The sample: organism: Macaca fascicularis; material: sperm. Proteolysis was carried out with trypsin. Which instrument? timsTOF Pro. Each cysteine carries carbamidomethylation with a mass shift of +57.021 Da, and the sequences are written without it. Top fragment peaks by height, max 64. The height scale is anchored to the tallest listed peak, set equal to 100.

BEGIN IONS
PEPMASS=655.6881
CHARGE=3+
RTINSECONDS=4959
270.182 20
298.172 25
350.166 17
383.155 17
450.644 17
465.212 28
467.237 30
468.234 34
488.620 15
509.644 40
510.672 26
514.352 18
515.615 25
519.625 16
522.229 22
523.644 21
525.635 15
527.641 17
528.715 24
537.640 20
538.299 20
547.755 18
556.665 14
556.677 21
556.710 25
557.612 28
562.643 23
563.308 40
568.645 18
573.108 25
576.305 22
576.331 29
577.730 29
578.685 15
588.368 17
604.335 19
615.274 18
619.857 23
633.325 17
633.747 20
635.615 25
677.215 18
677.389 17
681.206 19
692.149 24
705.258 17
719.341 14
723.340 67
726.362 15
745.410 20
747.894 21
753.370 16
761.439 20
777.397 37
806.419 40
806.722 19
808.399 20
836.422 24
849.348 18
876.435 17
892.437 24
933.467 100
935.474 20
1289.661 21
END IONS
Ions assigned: 298.172 -> b3-H2O; 350.166 -> int(TTF); 467.237 -> y8^2; 563.308 -> y5; 677.389 -> b6; 723.340 -> y6; 806.419 -> b7; 836.422 -> y7; 933.467 -> y8
Possible peptides: {"TLTTFIELLPLCSSTLR": "fairly confident"}
PTMs: only the fixed ones
Share of listed intensity explained: 24%
Cleavages seen: 6 of 16
Precursor neutral mass: 1964.042 Da
Order not fixed by the main ion series: T1-I6, S13-R17